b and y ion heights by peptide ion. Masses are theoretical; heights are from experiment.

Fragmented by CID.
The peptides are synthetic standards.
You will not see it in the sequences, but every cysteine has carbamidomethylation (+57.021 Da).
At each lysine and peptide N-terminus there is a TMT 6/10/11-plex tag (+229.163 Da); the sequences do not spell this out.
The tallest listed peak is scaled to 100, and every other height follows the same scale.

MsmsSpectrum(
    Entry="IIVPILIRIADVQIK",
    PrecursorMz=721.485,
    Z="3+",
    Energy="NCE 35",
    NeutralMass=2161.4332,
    peaks=[
    (343.2543,64,"b1"),
    (376.2757,80,"y1"),
    (416.2605,2,"y5(2+)"),
    (451.7791,1,"y6(2+)"),
    (456.3383,58,"b2"),
    (489.3598,40,"y2"),
    (508.3211,2,"y7(2+)"),
    (555.4067,72,"b3"),
    (574.4100,36,"b8(2+)"),
    (586.3716,52,"y8(2+)"),
    (617.4184,38,"y3"),
    (630.9521,37,"b9(2+)"),
    (642.9137,24,"y9(2+)"),
    (652.4595,14,"b4"),
    (666.4706,21,"b10(2+)"),
    (699.4557,81,"y10(2+)"),
    (716.4868,100,"y4"),
    (723.9841,19,"b11(2+)"),
    (755.9977,6,"y11(2+)"),
    (765.5436,26,"b5"),
    (773.5183,19,"b12(2+)"),
    (804.5241,76,"y12(2+)"),
    (831.5137,24,"y5"),
    (837.5476,36,"b13(2+)"),
    (854.0583,63,"y13(2+)"),
    (878.6276,30,"b6"),
    (894.0897,38,"b14(2+)"),
    (902.5508,29,"y6"),
    (910.6003,98,"y14(2+)"),
    (991.7117,34,"b7"),
    (1015.6349,19,"y7"),
    (1147.8129,2,"b8"),
    (1171.7361,2,"y8"),
    (1284.8201,14,"y9"),
    (1331.9340,5,"b10"),
    (1446.9609,4,"b11"),
    (1608.0410,2,"y12"),
    (1787.1720,1,"b14")
]
)

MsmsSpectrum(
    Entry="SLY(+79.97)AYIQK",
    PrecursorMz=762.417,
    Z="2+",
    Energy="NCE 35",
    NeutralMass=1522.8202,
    peaks=[
    (317.2022,35,"b1"),
    (376.2757,70,"y1"),
    (430.2863,19,"b2"),
    (504.3343,100,"y2"),
    (617.4184,59,"y3"),
    (673.3160,27,"b3"),
    (744.3531,86,"b4"),
    (780.4817,35,"y4"),
    (851.5188,50,"y5"),
    (907.4164,49,"b5"),
    (1020.5005,75,"b6"),
    (1094.5485,34,"y6"),
    (1148.5591,56,"b7"),
    (1207.6326,51,"y7")
]
)

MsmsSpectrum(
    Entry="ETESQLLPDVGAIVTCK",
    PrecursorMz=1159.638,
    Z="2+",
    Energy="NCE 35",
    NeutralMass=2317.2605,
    peaks=[
    (359.2128,2,"b1"),
    (376.2757,3,"y1"),
    (460.2605,2,"b2"),
    (536.3064,7,"y2"),
    (589.3031,8,"b3"),
    (637.3541,12,"y3"),
    (676.3351,4,"b4"),
    (736.4225,10,"y4"),
    (757.9443,1,"y12(2+)"),
    (804.3937,22,"b5"),
    (849.5065,6,"y5"),
    (917.4777,53,"b6"),
    (920.5436,4,"y6"),
    (977.5651,20,"y7"),
    (1030.5618,96,"b7"),
    (1076.6335,26,"y8"),
    (1127.6146,4,"b8"),
    (1191.6605,3,"y9"),
    (1242.6415,18,"b9"),
    (1288.7133,100,"y10"),
    (1341.7100,10,"b10"),
    (1398.7314,2,"b11"),
    (1401.7974,20,"y11"),
    (1469.7686,4,"b12"),
    (1514.8813,10,"y12"),
    (1582.8525,5,"b13"),
    (1642.9399,2,"y13"),
    (1681.9210,6,"b14"),
    (1729.9719,6,"y14"),
    (1782.9686,2,"b15"),
    (1859.0145,1,"y15"),
    (1960.0623,2,"y16")
]
)

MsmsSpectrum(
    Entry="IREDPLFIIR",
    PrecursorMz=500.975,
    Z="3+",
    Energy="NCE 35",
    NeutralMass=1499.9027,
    peaks=[
    (372.2161,100,"b4(2+)"),
    (607.3608,2,"b8(2+)"),
    (663.9028,1,"b9(2+)"),
    (758.4923,33,"y6")
]
)

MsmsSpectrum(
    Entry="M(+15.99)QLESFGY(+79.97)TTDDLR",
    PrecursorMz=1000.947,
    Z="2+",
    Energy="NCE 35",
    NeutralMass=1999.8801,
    peaks=[
    (288.2030,63,"y2"),
    (377.2056,17,"b1"),
    (403.2299,47,"y3"),
    (505.2642,15,"b2"),
    (510.7053,1,"y8(2+)"),
    (518.2569,8,"y4"),
    (618.3483,21,"b3"),
    (619.3046,13,"y5"),
    (627.7556,4,"y10(2+)"),
    (692.2769,2,"y11(2+)"),
    (720.3522,22,"y6"),
    (747.3909,56,"b4"),
    (748.8189,19,"y12(2+)"),
    (812.8481,25,"y13(2+)"),
    (834.4229,18,"b5"),
    (963.3819,29,"y7"),
    (981.4913,25,"b6"),
    (1020.4034,32,"y8"),
    (1038.5127,9,"b7"),
    (1167.4718,31,"y9"),
    (1254.5038,82,"y10"),
    (1281.5424,16,"b8"),
    (1382.5901,5,"b9"),
    (1383.5464,16,"y11"),
    (1483.6378,3,"b10"),
    (1496.6305,16,"y12"),
    (1598.6647,38,"b11"),
    (1624.6891,6,"y13"),
    (1713.6917,100,"b12"),
    (1826.7758,17,"b13")
]
)

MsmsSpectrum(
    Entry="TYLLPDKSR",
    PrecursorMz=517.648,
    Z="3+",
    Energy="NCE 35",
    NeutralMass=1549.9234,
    peaks=[
    (175.1190,7,"y1"),
    (262.1510,1,"y2"),
    (310.2081,100,"y3(2+)"),
    (331.2179,5,"b1"),
    (367.7216,2,"y4(2+)"),
    (416.2479,15,"y5(2+)"),
    (472.7899,5,"y6(2+)"),
    (494.2812,12,"b2"),
    (529.3320,4,"y7(2+)"),
    (607.3653,40,"b3"),
    (610.8636,11,"y8(2+)"),
    (619.4089,4,"y3"),
    (645.3971,9,"b7(2+)"),
    (688.9131,22,"b8(2+)"),
    (720.4493,30,"b4"),
    (734.4358,2,"y4"),
    (831.4886,13,"y5"),
    (932.5291,31,"b6"),
    (944.5726,2,"y6")
]
)

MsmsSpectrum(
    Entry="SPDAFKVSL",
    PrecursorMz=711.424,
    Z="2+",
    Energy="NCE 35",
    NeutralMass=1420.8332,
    peaks=[
    (317.2022,36,"b1"),
    (318.2024,4,"y3"),
    (529.2819,100,"b3"),
    (552.8263,50,"b6(2+)"),
    (553.3264,25,"y8(2+)"),
    (600.3190,8,"b4"),
    (602.3605,68,"b7(2+)"),
    (645.8765,50,"b8(2+)"),
    (675.4603,19,"y4"),
    (747.3875,7,"b5"),
    (822.5287,11,"y5"),
    (893.5658,100,"y6"),
    (1008.5927,4,"y7"),
    (1104.6454,4,"b6"),
    (1105.6455,73,"y8")
]
)

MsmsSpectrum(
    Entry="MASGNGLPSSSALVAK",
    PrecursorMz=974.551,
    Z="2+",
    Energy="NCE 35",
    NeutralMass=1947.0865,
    peaks=[
    (361.2107,8,"b1"),
    (376.2757,17,"y1"),
    (432.2478,9,"b2"),
    (447.3128,24,"y2"),
    (519.2798,7,"b3"),
    (544.8293,2,"y9(2+)"),
    (546.3813,15,"y3"),
    (576.3013,4,"b4"),
    (659.4653,8,"y4"),
    (690.3442,12,"b5"),
    (730.5024,6,"y5"),
    (747.3657,29,"b6"),
    (817.5345,6,"y6"),
    (860.4498,87,"b7"),
    (904.5665,6,"y7"),
    (957.5025,10,"b8"),
    (991.5985,3,"y8"),
    (1044.5345,4,"b9"),
    (1088.6512,100,"y9"),
    (1131.5665,4,"b10"),
    (1201.7354,5,"y10"),
    (1218.5986,3,"b11"),
    (1258.7568,10,"y11"),
    (1289.6357,6,"b12"),
    (1372.7998,4,"y12"),
    (1402.7197,10,"b13"),
    (1429.8212,6,"y13"),
    (1501.7882,19,"b14"),
    (1516.8533,10,"y14"),
    (1572.8253,10,"b15"),
    (1587.8904,8,"y15")
]
)

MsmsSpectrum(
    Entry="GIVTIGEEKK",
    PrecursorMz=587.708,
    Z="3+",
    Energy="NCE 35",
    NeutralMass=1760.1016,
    peaks=[
    (287.1917,17,"b1"),
    (367.2704,61,"y2(2+)"),
    (376.2757,48,"y1"),
    (400.2757,35,"b2"),
    (431.7917,83,"y3(2+)"),
    (496.3130,9,"y4(2+)"),
    (499.3441,26,"b3"),
    (524.8238,52,"y5(2+)"),
    (581.3658,100,"y6(2+)"),
    (600.3918,17,"b4"),
    (631.8896,57,"y7(2+)"),
    (681.4238,70,"y8(2+)"),
    (693.4238,30,"b9(2+)"),
    (713.4759,17,"b5"),
    (733.5336,13,"y2"),
    (737.9659,22,"y9(2+)"),
    (770.4974,13,"b6"),
    (899.5400,30,"b7"),
    (1028.5825,13,"b8"),
    (1048.6403,13,"y5")
]
)

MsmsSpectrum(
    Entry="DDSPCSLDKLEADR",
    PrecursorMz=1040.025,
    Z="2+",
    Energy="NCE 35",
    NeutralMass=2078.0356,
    peaks=[
    (345.1971,6,"b1"),
    (361.1830,4,"y3"),
    (460.2241,32,"b2"),
    (490.2256,2,"y4"),
    (547.2561,8,"b3"),
    (603.3097,3,"y5"),
    (638.3589,1,"y9(2+)"),
    (718.3743,4,"y10(2+)"),
    (738.8739,2,"b9(2+)"),
    (766.9006,9,"y11(2+)"),
    (795.4159,4,"b10(2+)"),
    (804.3395,4,"b5"),
    (810.4167,100,"y12(2+)"),
    (859.9372,4,"b11(2+)"),
    (867.9301,60,"y13(2+)"),
    (891.3716,2,"b6"),
    (895.4557,2,"b12(2+)"),
    (952.9692,26,"b13(2+)"),
    (960.5676,69,"y6"),
    (1004.4556,5,"b7"),
    (1075.5945,5,"y7"),
    (1119.4825,65,"b8"),
    (1188.6786,2,"y8"),
    (1275.7106,4,"y9"),
    (1435.7412,2,"y10"),
    (1476.7405,3,"b9"),
    (1532.7941,10,"y11"),
    (1589.8246,3,"b10"),
    (1619.8260,33,"y12"),
    (1718.8671,8,"b11"),
    (1734.8530,6,"y13"),
    (1789.9043,2,"b12"),
    (1904.9312,32,"b13")
]
)

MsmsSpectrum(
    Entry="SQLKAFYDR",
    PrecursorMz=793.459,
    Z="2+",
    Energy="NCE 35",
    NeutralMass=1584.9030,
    peaks=[
    (290.1459,1,"y2"),
    (317.2022,4,"b1"),
    (445.2608,7,"b2"),
    (453.2092,3,"y3"),
    (458.3050,4,"b4(2+)"),
    (493.8236,6,"b5(2+)"),
    (514.7900,1,"y6(2+)"),
    (558.3448,5,"b3"),
    (567.3578,12,"b6(2+)"),
    (571.3320,2,"y7(2+)"),
    (600.2776,5,"y4"),
    (635.3613,6,"y8(2+)"),
    (648.8895,11,"b7(2+)"),
    (671.3148,11,"y5"),
    (706.4030,98,"b8(2+)"),
    (915.6028,13,"b4"),
    (986.6399,8,"b5"),
    (1028.5726,8,"y6"),
    (1133.7083,6,"b6"),
    (1141.6567,5,"y7"),
    (1269.7153,4,"y8"),
    (1296.7716,4,"b7"),
    (1411.7986,100,"b8")
]
)

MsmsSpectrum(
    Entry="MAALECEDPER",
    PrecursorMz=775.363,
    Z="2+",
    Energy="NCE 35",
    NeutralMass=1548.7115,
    peaks=[
    (361.2107,5,"b1"),
    (401.2143,72,"y3"),
    (432.2478,6,"b2"),
    (503.2849,8,"b3"),
    (516.2413,4,"y4"),
    (616.3690,8,"b4"),
    (745.4116,13,"b5"),
    (805.3145,7,"y6"),
    (905.4422,3,"b6"),
    (934.3571,3,"y7"),
    (1034.4849,9,"b7"),
    (1047.4412,4,"y8"),
    (1118.4783,5,"y9"),
    (1149.5117,100,"b8"),
    (1189.5154,7,"y10"),
    (1375.6072,4,"b10")
]
)